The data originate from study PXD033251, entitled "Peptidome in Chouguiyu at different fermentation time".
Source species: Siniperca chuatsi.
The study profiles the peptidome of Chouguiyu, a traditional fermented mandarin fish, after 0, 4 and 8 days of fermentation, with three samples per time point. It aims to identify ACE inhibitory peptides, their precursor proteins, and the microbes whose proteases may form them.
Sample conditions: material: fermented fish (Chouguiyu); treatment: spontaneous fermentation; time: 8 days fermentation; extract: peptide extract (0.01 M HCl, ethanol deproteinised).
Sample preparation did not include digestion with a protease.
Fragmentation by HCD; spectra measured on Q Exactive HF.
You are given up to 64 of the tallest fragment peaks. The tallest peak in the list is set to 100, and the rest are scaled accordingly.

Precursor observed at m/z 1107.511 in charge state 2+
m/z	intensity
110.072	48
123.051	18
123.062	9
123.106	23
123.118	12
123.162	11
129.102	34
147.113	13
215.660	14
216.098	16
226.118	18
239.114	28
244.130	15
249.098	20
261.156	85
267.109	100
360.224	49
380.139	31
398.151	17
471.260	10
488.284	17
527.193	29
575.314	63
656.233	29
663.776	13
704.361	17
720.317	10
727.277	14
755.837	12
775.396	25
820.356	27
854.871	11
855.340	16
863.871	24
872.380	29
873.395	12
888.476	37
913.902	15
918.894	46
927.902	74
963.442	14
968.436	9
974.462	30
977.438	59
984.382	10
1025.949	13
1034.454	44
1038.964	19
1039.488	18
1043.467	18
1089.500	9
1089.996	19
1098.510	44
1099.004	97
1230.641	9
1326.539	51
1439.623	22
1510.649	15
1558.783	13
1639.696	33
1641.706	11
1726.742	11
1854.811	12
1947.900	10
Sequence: HEMEEAQERADIAESQVNK (prob. 99%)
PTMs: none; Formula: C89H144N28O36S; Theoretical neutral mass: 2213.0019 Da; Share of listed intensity explained: 85%; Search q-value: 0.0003; Measured neutral mass: 2213.007 Da
Assigned peaks:
110.072	48	H immonium
123.051	18	?
123.062	9	?
123.106	23	?
123.118	12	?
123.162	11	?
129.102	34	y1-H2O
147.113	13	y1
215.660	14	?
216.098	16	int. SQ
226.118	18	?
239.114	28	a2
244.130	15	y2-NH3
249.098	20	b2-H2O
261.156	85	y2
267.109	100	b2
360.224	49	y3
380.139	31	b3-H2O
398.151	17	b3
471.260	10	y4-NH3
488.284	17	y4
527.193	29	b4
575.314	63	y5
656.233	29	b5
663.776	13	b11 2+
704.361	17	y6
720.317	10	b12 2+
727.277	14	b6
755.837	12	b13 2+
775.396	25	y7
820.356	27	b14 2+
854.871	11	b15-H2O 2+
855.340	16	b7
863.871	24	b15 2+
872.380	29	?
873.395	12	?
888.476	37	y8
913.902	15	?
918.894	46	b16-H2O 2+
927.902	74	b16 2+
963.442	14	?
968.436	9	b17-H2O 2+
974.462	30	y17 2+
977.438	59	b17 2+
984.382	10	b8
1025.949	13	b18-NH3 2+
1034.454	44	b18 2+
1038.964	19	y18 2+
1039.488	18	?
1043.467	18	?
1089.500	9	?
1089.996	19	?
1098.510	44	precursor-H2O 2+
1099.004	97	precursor-NH3 2+
1230.641	9	y11
1326.539	51	b11
1439.623	22	b12
1510.649	15	b13
1558.783	13	y14
1639.696	33	b14
1641.706	11	?
1726.742	11	b15
1854.811	12	b16
1947.900	10	y17